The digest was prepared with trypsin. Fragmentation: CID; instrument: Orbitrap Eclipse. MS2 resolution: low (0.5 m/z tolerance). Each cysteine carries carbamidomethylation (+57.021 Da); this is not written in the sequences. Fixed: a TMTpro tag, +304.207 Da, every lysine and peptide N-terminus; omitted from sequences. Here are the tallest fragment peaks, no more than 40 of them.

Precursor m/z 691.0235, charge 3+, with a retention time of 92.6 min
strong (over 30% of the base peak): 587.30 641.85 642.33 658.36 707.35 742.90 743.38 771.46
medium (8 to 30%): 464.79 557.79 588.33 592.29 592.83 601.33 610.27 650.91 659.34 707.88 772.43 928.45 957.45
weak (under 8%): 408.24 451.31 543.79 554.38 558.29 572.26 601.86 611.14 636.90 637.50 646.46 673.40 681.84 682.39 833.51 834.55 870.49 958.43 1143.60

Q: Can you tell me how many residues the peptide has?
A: 14 residues long.

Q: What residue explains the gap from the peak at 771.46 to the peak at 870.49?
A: It works out to 99.03, which fits valine (V) (residue mass 99.07).

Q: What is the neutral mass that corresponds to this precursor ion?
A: 2070.049 Da, where the mass equals 3 times (m/z − 1.00728).

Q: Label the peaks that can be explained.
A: 408.24 [b(4)++], 464.79 [b(5)++], 557.79 [b(6)++], 572.26 [y(9)++], 587.30 [y(4)], 588.33 [y(4) iso1], 592.29 [b(7)-H2O++], 601.33 [b(7)++], 641.85 [b(8)-H2O++], 650.91 [b(8)++], 658.36 [y(5)], 659.34 [y(5) iso1], 707.35 [b(9)++], 742.90 [b(10)++], 771.46 [y(6)], 772.43 [y(6) iso1], 870.49 [y(7)], 928.45 [b(5)], 957.45 [y(8)], 958.43 [y(8) iso1], 1143.60 [y(9)]

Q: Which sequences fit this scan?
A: HDEEIWSVLAPEWR
Estimated confidence: 0.99
Not ruled out: n/a